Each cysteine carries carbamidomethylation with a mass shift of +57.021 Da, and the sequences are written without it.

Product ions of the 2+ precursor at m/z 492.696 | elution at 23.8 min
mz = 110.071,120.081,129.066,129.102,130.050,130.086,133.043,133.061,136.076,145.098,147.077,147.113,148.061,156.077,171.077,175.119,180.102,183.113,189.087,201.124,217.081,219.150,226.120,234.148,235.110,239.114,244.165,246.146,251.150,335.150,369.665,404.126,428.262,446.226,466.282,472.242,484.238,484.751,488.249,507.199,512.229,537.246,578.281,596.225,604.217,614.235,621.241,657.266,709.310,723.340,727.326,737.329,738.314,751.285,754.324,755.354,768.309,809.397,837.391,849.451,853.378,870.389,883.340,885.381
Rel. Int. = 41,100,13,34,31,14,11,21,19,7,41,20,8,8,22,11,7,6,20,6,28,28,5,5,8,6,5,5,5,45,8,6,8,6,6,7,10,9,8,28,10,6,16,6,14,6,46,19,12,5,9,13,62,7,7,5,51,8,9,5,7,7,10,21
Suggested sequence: TDFNGDCR
ID confidence: near certain, 99%
Mods: only the fixed ones
Calculated mass: 983.3767 Da
Share of listed intensity explained: 36%
Backbone bonds with an ion: 6 of 7
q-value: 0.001
Source protein: Glyceraldehyde-3-phosphate dehydrogenase (gapdh, Q5XJ10)
Observed mass: 983.377 Da
Termini: one end was not made by the enzyme
Stretches of unproven order: G5-D6
Identified fragments: y1 at 175.12, y2 at 335.15, y4 at 507.20, y5 at 621.24, y6 at 768.31, y7 at 883.34, b2 at 217.08, y5-NH3 at 604.22, y6-NH3 at 751.29, a2 at 189.09, immonium F at 120.08, immonium C(cam) at 133.04

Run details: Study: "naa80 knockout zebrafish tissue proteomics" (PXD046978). The sample comes from Danio rerio. Zebrafish carrying CRISPR knockout alleles of naa80, the actin N-terminal acetyltransferase, were used to test whether Naa80 acetylates actins in vivo. Skeletal muscle, heart and gut from wild-type, heterozygous and homozygous (two allele) adult fish were analysed by shotgun proteomics to read actin N-terminal acetylation status. Sample details: material: gut; genotype: wild type. Enzyme used for proteolysis: trypsin. Acquisition: HCD on Orbitrap Exploris 480.